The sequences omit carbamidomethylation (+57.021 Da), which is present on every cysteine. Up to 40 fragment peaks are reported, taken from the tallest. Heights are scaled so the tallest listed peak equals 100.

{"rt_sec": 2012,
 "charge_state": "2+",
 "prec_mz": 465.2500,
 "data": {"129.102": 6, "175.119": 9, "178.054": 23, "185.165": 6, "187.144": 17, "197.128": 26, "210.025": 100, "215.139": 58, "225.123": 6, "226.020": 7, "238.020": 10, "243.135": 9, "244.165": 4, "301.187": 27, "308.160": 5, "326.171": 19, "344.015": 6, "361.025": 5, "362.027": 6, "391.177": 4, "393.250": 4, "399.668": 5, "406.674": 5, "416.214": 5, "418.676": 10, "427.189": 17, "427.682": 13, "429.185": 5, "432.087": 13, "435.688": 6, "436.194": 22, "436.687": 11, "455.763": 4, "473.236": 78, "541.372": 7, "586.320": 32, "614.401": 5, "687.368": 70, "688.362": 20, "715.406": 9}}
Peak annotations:
244.165 y2
301.187 y3
416.214 y4
473.236 y5
586.320 y6
687.368 y7
243.135 b2
129.102 y1-H2O
225.123 b2-H2O
326.171 b3-H2O
215.139 a2
Candidate: EITLGDGPK [high]
PTMs: none
Molecular formula: C40H68N10O15
Calculated mass: 928.4866 Da
Error: -1.2 ppm
Precursor neutral mass: 928.485 Da
Order not shown by the fragments: E1-I2, P8-K9

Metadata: This one is from Dehalococcoides mccartyi CBDB1. Recorded for this sample: strain: CBDB1; material: cells; medium: carbonate-buffered synthetic medium with acetate, hydrogen and 1,2,3-trichlorobenzene. The peptides come from proteins digested with trypsin.